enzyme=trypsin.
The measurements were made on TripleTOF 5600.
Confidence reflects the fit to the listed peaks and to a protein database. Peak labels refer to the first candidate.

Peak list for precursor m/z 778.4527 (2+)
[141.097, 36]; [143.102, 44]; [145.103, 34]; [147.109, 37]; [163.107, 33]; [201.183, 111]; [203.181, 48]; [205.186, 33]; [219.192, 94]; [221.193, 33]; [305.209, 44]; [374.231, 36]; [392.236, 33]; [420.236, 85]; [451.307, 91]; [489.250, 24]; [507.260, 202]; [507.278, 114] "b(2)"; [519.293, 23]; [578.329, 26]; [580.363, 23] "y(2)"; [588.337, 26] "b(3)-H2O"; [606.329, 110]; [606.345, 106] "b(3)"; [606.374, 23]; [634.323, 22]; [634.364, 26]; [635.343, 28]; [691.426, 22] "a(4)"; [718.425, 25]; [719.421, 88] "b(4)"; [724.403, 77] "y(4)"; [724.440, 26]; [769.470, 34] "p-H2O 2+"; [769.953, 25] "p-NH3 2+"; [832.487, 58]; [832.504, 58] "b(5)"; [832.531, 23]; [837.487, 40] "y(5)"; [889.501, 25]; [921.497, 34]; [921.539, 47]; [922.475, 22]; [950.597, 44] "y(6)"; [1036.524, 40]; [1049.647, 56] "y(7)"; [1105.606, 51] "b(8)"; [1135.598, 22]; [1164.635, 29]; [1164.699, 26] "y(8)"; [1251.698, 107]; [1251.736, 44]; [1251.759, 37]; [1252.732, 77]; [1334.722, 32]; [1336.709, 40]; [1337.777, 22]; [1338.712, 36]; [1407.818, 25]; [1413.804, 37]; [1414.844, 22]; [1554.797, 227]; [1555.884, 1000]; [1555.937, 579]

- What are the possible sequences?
  (itraq8)-SDVILGSEK(itraq8) [0.99]

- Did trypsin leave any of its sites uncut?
  No site was missed.

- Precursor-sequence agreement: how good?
  The theoretical value, m/z 778.4612, yields a relative error of -10.9 ppm.

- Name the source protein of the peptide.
  Dolichyl-diphosphooligosaccharide--protein glycosyltransferase 48 kDa subunit (Ahy_B03g068147, A0A445A8R7), residues 166 to 174.